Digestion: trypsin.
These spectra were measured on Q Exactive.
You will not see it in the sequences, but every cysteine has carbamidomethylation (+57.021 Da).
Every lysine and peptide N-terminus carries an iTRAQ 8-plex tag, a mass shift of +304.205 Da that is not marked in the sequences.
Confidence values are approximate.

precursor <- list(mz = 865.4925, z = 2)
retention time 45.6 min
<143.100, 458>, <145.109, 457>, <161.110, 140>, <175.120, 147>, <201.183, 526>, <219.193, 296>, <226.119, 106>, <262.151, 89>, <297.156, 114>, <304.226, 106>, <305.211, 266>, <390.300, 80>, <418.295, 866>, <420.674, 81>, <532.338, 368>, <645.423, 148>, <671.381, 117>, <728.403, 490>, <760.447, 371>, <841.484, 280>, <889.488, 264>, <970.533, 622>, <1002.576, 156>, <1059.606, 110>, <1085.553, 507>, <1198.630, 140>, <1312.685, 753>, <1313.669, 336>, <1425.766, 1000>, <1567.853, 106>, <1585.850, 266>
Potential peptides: {"LNIDEIGPQALSR": "99%"}
Monoisotopic mass: 1728.9677 Da; Precursor mass error: +1.6 ppm; Cleavages seen: 9 of 12; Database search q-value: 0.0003; Taxon: Ctenopharyngodon idella; Measured neutral mass: 1728.970 Da
Explained peaks: 175.120 -> y1 | 226.119 -> internal PQ | 262.151 -> y2 | 297.156 -> internal PQA | 305.211 -> cleaved tag | 390.300 -> a1 | 418.295 -> b1 | 532.338 -> b2 | 645.423 -> b3 | 671.381 -> y6 | 728.403 -> y7 | 760.447 -> b4 | 841.484 -> y8 | 889.488 -> b5 | 970.533 -> y9 | 1002.576 -> b6 | 1059.606 -> b7 | 1085.553 -> y10 | 1198.630 -> y11 | 1312.685 -> y12